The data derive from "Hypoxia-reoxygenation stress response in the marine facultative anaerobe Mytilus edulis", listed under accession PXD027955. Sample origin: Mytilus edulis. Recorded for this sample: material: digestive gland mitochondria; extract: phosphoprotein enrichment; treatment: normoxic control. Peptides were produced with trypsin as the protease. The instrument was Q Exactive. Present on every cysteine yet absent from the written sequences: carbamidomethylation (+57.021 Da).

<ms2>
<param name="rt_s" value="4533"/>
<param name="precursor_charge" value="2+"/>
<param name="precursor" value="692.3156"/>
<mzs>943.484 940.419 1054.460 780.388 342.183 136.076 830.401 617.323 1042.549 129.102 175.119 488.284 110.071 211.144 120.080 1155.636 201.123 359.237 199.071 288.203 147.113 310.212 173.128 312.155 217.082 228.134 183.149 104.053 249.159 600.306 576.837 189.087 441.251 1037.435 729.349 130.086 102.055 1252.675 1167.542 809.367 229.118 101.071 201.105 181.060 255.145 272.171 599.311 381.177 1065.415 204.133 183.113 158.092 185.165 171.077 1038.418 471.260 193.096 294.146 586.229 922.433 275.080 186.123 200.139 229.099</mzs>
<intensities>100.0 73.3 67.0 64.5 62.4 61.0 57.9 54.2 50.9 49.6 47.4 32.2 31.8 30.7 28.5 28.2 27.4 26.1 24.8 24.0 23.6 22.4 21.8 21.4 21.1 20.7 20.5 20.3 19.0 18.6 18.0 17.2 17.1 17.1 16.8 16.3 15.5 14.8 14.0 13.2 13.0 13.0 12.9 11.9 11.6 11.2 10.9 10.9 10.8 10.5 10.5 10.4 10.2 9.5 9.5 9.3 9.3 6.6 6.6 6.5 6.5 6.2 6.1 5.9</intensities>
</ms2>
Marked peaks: y1 at 175.119, y2 at 288.203, y3 at 359.237, y4 at 488.284, y5 at 617.323, y6 at 780.388, y7 at 940.419, y8 at 1054.460, y9 at 1167.542, b2 at 217.082, y1-17 at 158.092, y4-17 at 471.260, y5-18 at 599.311, y8-17 at 1037.435, b2-18 at 199.071, b3-18 at 312.155, b5-18 at 586.229, a1 at 102.055, a2 at 189.087, SL-28 internal at 173.128, SL-18 internal at 183.113, LN-28 internal at 200.139, SL internal at 201.123, LN internal at 228.134, NC internal at 275.080, imm Y at 136.076
First choice: ESLNCYEEALR, probability 0.99
Modifications: only the fixed ones; Molecular formula: C57H90N16O22S; Theoretical neutral mass: 1382.6136 Da; Precursor mass error: +2.2 ppm; Bonds covered: 9 of 10; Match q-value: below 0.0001; From protein: Rhophilin-2,Rhophilin-2-B,Rhophilin-1,Rhophilin-2 -A (MEDL_64334, A0A8S3V3L9); Position in protein: 417-427; Species: Mytilus edulis; Precursor neutral mass: 1382.617 Da; Residues whose order the peaks leave open: E1-S2